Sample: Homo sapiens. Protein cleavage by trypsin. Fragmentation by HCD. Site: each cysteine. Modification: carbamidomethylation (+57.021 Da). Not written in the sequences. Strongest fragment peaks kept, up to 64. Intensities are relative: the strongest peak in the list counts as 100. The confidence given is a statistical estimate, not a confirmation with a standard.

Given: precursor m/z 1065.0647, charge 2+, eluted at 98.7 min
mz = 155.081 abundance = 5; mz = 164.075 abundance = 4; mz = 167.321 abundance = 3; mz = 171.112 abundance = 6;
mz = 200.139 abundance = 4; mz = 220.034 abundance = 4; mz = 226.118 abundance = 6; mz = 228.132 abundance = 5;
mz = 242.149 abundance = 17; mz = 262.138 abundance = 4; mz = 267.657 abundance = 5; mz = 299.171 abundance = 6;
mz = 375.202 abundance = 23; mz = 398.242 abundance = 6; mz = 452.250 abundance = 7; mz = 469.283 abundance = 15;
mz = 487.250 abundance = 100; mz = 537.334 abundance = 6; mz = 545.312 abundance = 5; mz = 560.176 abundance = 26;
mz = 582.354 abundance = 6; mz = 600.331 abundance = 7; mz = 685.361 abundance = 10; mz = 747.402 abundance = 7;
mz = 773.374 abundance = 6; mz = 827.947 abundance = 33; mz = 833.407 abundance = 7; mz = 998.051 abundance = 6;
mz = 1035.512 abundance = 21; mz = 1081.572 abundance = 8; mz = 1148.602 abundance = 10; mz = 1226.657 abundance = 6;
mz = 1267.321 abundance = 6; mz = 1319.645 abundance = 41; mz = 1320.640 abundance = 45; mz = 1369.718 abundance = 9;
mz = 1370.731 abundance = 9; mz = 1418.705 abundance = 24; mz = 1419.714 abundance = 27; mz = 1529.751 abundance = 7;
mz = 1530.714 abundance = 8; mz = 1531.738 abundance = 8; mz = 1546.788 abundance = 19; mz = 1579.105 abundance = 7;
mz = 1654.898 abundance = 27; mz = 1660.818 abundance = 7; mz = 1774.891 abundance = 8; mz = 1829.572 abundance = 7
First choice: VAALNIQVGNLCQFLPQDK at M+1
Confidence in the match: highly likely
Chemical formula: C94H154N26O28S
Calculated mass: 2127.1147 Da
Explained intensity: 58%
Source protein: Structural maintenance of chromosomes protein 5 (SMC5, Q8IY18)
Residues: 165-183
Protein's organism: Homo sapiens
Observed mass: 2128.115 Da (M+1 peak)
Stretches of unproven order: V1-A2, L4-N5, G9-L11, C12-Q13, P16-Q17, D18-K19
Fragment ions: 262.138 (y2); 487.250 (y4); 600.331 (y5); 747.402 (y6); 1035.512 (y8); 1319.645 (y11); 1418.705 (y12); 1546.788 (y13); 171.112 (b2); 242.149 (b3); 469.283 (b5); 582.354 (b6); 1529.751 (y13-NH3); 452.250 (b5-NH3); 200.139 (int LN-CO); 226.118 (int PQ); 228.132 (int LN); 299.171 (int ALN); 1320.640 (y11 13C); 1419.714 (y12 13C)